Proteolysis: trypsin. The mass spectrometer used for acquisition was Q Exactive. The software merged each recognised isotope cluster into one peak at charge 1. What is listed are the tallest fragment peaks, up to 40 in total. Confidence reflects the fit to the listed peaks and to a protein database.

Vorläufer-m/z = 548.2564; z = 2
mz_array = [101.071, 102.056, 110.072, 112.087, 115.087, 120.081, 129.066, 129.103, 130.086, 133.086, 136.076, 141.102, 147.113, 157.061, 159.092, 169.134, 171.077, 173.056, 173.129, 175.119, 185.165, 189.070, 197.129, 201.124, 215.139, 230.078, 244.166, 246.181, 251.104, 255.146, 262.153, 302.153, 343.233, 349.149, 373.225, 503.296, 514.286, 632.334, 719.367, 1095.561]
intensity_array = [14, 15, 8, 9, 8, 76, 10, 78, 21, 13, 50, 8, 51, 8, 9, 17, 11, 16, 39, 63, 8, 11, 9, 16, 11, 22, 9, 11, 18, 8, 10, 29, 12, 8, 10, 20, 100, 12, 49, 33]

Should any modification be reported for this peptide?
No, nothing to report.

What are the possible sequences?
DGGFSELQSR
Probability correct: 99%

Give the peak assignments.
101.071 → imm. Q
102.056 → imm. E
112.087 → imm. R-NH3
120.081 → imm. F
173.056 → b2+
175.119 → y1+
230.078 → b3+
262.153 → y2+
349.149 → internal GGFS
503.296 → y4+
632.334 → y5+
719.367 → y6+

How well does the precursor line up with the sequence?
Using the theoretical m/z of 548.2569, one obtains an error of -0.9 ppm.